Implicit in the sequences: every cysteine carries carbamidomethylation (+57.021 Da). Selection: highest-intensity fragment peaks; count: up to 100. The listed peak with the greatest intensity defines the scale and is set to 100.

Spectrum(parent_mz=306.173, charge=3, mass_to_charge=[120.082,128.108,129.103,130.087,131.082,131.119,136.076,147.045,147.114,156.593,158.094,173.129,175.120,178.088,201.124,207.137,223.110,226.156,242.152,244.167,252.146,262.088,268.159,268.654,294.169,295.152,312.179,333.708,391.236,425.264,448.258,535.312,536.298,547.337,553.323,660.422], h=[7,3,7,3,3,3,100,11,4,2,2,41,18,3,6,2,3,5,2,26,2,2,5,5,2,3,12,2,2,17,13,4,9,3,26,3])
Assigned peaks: 175.120 [y_1], 312.179 [y_2], 156.593 [y_2(2+)], 425.264 [y_3], 553.323 [y_4], 333.708 [y_5(2+)], 158.094 [y_1-17], 294.169 [y_2-18], 295.152 [y_2-17], 535.312 [y_4-18], 536.298 [y_4-17], 268.654 [y_4-17(2+)], 223.110 [a_2], 173.129 [int SL-28], 201.124 [int SL], 242.152 [int LQ], 136.076 [Y immonium]
Peptide: YSLQIHR
Reliability: confident
Mods: none | Bonds covered: 5 of 6

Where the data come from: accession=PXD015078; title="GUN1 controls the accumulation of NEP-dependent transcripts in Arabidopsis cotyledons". Species: Arabidopsis thaliana. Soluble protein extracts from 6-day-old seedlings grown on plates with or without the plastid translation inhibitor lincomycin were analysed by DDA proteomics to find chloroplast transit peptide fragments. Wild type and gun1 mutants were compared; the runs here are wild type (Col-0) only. Conditions of this sample: strain: Col-0; genotype: wild type; material: seedlings (cotyledons); treatment: lincomycin; time: 6 days after sowing; extract: soluble protein fraction. Cleavage enzyme: trypsin. Instrument for these spectra: Q Exactive.